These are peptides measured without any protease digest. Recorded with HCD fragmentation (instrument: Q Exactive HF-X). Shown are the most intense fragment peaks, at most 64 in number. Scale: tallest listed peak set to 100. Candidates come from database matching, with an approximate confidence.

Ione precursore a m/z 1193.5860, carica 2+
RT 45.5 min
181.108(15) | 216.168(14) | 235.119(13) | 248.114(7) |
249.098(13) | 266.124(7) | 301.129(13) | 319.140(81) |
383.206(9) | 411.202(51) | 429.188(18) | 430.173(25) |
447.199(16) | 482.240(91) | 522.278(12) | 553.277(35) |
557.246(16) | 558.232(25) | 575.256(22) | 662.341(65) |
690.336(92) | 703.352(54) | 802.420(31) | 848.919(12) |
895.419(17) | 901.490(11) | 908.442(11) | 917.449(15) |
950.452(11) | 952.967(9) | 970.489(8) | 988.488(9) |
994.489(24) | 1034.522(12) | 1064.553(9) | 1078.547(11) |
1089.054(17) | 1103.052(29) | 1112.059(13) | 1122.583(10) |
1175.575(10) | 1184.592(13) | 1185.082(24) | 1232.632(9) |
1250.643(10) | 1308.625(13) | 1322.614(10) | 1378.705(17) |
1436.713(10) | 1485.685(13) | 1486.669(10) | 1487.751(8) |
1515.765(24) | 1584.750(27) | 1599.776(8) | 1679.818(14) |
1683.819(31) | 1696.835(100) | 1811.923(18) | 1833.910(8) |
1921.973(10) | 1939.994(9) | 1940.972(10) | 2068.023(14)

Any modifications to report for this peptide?
Yes; cyclisation to pyroglutamate on the N-terminus.

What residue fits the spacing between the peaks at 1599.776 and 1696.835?
The separation is 97.059, consistent with proline (P) at residue mass 97.053.

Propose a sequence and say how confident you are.
[-17.0265]-QWIAAHPYKDEYVVKQQHY [0.99]

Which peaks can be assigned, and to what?
  1696.835 y13
  690.336 b6
  482.240 b4
  319.140 y2
  662.341 a6
  703.352 y5
  411.202 b3
  553.277 b5
  1683.819 b14
  802.420 y6
  1103.052 b18^2
  1584.750 b13
  558.232 y4-17
  430.173 y3-17
  1185.082 prec-17^2
  575.256 y4
  429.188 y3-18
  1811.923 b15
  447.199 y3
  557.246 y4-18
  917.449 y14^2
  2068.023 b17
  1679.818 y13-17
  301.129 y2-18
  1485.685 b12
  235.119 internal HP
  1308.625 y10
  1034.522 b17^2
  522.278 internal KQQH
  848.919 y13^2
  901.490 y7
  908.442 y14-18^2
  950.452 b8
  1078.547 b9
  1322.614 b11
  1921.973 b16-18
  1436.713 y11
  1064.553 y8
  952.967 y15^2
  383.206 a3
  988.488 y16^2
  1599.776 y12
  970.489 b16^2
  266.124 internal QH

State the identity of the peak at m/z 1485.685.
Identity of m/z 1485.685: b12 - the first 12 residues (QWIAAHPYKDEY), charge 1+.